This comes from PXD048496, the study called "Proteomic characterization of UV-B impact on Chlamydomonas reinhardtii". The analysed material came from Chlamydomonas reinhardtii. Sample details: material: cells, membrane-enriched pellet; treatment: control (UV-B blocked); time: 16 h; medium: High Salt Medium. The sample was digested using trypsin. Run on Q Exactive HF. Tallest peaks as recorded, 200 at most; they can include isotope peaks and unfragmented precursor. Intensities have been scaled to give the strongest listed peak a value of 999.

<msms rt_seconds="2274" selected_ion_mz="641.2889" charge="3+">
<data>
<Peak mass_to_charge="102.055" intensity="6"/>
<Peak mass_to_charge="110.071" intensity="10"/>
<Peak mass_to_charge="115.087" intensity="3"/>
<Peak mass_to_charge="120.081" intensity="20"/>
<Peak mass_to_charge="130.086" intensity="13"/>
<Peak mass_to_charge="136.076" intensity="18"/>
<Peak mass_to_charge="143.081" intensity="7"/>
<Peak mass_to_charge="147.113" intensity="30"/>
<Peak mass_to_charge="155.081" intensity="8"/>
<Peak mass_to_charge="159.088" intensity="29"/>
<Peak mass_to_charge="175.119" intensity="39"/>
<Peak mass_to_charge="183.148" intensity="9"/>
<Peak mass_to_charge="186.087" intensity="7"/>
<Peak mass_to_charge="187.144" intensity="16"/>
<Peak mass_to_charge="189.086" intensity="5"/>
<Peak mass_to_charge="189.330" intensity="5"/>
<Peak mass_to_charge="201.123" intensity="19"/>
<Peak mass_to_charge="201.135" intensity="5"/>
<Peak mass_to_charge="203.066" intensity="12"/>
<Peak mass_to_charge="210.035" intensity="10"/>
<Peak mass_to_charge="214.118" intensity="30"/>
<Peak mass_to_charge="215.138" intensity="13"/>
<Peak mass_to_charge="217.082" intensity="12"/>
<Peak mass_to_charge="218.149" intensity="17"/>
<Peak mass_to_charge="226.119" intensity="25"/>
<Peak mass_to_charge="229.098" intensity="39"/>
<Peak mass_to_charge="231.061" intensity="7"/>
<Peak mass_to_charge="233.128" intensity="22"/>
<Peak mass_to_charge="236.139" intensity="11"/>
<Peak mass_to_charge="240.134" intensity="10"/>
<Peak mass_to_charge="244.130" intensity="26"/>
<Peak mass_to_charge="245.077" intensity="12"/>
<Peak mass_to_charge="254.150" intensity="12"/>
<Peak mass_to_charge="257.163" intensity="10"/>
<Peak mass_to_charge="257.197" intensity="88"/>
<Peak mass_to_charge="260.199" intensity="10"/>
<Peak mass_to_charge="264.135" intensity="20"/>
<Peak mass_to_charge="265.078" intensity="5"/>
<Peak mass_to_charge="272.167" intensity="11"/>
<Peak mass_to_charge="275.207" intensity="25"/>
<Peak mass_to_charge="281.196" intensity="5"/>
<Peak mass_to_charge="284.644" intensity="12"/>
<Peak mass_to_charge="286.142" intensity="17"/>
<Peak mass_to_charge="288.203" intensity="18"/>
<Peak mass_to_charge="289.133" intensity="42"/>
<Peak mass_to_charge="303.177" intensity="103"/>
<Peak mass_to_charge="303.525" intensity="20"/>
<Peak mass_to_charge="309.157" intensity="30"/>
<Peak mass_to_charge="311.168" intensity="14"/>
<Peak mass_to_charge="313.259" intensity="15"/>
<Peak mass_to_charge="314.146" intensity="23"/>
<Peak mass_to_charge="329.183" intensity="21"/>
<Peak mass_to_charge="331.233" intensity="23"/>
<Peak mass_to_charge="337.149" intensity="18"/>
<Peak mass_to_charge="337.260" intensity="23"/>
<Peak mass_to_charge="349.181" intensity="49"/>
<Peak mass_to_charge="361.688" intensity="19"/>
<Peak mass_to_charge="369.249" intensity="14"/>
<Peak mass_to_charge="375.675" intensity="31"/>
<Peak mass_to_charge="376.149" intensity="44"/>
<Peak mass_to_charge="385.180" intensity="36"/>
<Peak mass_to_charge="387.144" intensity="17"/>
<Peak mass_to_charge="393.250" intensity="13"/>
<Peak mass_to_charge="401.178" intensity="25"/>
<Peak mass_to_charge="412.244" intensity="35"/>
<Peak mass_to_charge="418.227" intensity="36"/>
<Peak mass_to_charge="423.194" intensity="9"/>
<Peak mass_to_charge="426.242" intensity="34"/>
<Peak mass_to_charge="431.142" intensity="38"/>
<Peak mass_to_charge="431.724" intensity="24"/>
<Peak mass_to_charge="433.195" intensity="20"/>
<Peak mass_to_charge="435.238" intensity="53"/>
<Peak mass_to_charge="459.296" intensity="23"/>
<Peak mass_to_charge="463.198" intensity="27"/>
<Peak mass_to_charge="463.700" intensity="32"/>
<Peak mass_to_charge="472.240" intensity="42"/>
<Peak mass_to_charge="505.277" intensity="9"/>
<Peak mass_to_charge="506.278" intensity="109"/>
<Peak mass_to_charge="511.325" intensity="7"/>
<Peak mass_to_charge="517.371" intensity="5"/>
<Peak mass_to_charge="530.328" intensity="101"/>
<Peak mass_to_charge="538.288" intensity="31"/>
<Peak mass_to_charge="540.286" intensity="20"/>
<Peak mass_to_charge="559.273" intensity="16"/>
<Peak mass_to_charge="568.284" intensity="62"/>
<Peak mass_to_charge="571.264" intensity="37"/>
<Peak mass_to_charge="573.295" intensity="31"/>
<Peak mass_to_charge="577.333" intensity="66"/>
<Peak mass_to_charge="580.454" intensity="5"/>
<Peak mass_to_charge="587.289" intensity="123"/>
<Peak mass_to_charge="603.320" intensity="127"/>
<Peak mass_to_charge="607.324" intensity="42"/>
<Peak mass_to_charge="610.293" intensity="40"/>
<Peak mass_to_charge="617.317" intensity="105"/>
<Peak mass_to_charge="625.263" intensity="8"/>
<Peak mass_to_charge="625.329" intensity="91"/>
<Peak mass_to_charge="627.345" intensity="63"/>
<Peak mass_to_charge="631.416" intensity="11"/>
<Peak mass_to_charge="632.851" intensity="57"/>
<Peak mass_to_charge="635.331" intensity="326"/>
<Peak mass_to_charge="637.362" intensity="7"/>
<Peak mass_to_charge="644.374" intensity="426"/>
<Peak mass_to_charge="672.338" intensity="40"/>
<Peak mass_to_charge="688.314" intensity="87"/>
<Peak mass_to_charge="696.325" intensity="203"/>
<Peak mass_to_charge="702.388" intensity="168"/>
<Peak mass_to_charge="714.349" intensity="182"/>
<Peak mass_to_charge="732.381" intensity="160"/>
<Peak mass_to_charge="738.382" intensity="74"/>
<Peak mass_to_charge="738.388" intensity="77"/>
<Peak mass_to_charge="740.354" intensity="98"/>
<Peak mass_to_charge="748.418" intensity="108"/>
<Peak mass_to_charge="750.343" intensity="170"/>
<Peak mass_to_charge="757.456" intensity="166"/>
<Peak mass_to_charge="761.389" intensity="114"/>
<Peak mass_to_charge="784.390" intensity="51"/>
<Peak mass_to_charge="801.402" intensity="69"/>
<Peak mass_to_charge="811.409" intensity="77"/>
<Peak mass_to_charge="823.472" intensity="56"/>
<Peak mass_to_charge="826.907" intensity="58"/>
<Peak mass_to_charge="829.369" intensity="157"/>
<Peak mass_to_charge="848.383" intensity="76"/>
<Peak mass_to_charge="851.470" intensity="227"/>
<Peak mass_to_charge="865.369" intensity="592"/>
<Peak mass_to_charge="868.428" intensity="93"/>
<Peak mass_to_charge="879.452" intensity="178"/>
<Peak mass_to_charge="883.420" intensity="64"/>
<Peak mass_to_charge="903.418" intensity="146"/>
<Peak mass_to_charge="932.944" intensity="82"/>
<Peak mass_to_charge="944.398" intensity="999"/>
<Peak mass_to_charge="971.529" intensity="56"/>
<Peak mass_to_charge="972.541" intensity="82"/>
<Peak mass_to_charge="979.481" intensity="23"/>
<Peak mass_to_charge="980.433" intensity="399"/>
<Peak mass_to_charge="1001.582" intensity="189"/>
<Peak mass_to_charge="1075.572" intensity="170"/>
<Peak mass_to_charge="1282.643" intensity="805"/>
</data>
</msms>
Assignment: C[Pyro-carbamidomethyl]LTDKIDDIDDEAC[Carbamidomethyl]KK (moderate, 65%)
Precursor neutral mass: 1920.845 Da
Fragment matches:
mz,ion
147.113,y1
275.207,y2
435.238,y3
506.278,y4
750.343,y6
375.675,y6 2+
865.369,y7
433.195,y7 2+
714.349,b6
829.369,b7
944.398,b8
130.086,y1-NH3
257.197,y2-H2O
309.157,y5-H2O 2+
463.700,b8-H2O 2+
229.098,a2
431.142,DDEA internal
472.240,DKID internal
102.055,Imm-E